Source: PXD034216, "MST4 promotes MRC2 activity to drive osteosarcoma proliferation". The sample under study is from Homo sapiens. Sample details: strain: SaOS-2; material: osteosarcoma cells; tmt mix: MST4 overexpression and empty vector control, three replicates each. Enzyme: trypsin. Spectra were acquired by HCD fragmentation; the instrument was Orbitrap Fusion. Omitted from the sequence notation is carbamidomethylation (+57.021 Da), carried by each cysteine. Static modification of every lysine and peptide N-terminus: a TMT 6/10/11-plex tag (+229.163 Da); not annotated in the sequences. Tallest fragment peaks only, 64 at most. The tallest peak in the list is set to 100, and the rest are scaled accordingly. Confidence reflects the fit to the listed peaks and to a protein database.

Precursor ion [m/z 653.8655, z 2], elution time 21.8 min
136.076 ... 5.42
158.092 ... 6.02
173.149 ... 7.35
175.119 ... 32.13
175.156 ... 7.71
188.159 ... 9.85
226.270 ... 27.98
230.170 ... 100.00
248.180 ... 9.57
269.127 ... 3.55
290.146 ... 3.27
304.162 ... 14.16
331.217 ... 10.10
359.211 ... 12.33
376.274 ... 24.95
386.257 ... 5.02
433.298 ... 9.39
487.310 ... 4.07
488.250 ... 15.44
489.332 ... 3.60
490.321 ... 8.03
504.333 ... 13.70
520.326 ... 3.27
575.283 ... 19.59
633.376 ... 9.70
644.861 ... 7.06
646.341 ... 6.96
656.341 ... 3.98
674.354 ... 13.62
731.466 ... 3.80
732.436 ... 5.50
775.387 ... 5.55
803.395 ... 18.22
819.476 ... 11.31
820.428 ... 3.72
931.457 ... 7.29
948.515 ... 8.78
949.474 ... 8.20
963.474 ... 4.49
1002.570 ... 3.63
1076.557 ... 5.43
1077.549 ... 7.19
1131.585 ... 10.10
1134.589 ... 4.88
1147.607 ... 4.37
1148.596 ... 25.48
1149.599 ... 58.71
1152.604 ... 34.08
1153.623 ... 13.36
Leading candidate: EESVEQK - firm, 99%
Formula: C50[13C]8H97N11[15N]2O20
Theoretical neutral mass: 1305.7182 Da
Precursor error: -1.3 ppm
Intensity explained: 44%
Protein: Nucleosome-remodeling factor subunit BPTF (BPTF, Q12830)
Taxon: Homo sapiens
Order not fixed by the main ion series: none
Explained peaks:
230.170,tag ion
331.217,a1
359.211,b1
376.274,y1
487.310,y2-NH3
488.250,b2
504.333,y2
575.283,b3
633.376,y3
644.861,precursor-H2O++
656.341,b4-H2O
674.354,b4
732.436,y4
803.395,b5
819.476,y5
931.457,b6
948.515,y6